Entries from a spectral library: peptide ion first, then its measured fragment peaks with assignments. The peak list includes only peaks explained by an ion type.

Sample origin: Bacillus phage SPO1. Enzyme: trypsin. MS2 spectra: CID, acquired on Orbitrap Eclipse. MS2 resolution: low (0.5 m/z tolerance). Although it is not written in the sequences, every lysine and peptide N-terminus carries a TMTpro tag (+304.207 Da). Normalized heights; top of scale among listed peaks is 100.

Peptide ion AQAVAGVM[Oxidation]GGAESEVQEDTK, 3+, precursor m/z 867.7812
451.22: 66 y1
552.23: 31 y2
581.68: 21 b10²⁺
617.36: 23 b11²⁺
667.19: 40 y3
674.25: 26 b4
675.10: 13 b4 13C
681.76: 50 b12²⁺
777.37: 12 y12²⁺
778.26: 18 y4-H2O
780.73: 24 b14-H2O²⁺
789.85: 22 b14²⁺
796.26: 32 y4
839.38: 63 b15²⁺
901.28: 30 b7
902.38: 17 b7 13C
924.31: 48 y5
925.29: 19 y5 13C
968.14: 75 b17²⁺
1023.30: 19 y6
1025.56: 14 b18²⁺
1048.43: 24 b8
1076.46: 100 b19²⁺
1362.45: 12 b12
Probability correct: 0.99